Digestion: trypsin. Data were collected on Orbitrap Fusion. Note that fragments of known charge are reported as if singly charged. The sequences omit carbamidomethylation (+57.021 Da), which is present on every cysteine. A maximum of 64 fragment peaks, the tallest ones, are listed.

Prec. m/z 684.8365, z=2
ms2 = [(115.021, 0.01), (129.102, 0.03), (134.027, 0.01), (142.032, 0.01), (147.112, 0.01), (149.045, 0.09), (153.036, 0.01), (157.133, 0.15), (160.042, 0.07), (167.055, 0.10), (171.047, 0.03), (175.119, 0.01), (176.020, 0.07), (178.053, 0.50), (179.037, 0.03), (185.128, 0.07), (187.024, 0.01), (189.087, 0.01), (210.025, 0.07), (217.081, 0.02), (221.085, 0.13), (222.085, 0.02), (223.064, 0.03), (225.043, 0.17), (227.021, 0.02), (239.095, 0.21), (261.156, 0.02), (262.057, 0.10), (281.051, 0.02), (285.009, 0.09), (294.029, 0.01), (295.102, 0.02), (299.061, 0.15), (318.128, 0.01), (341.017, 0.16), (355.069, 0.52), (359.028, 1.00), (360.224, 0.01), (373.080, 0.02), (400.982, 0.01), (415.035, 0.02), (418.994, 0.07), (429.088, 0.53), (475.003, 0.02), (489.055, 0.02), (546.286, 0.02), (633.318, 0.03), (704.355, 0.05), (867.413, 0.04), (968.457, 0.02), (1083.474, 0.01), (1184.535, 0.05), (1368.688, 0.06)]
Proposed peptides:
1. AITDTYASGEVNK (prob. 90%)
Mods: none; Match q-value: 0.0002; Measured neutral mass: 1367.658 Da; Stretches of unproven order: A1-I2, T3-D4, G9-E10
Peak annotations:
y1-H2O: 129.10
y1: 147.11
a2: 157.13
b2: 185.13
y2: 261.16
y3: 360.22
y5: 546.29
y6: 633.32
y7: 704.36
y8: 867.41
y9: 968.46
y11: 1184.54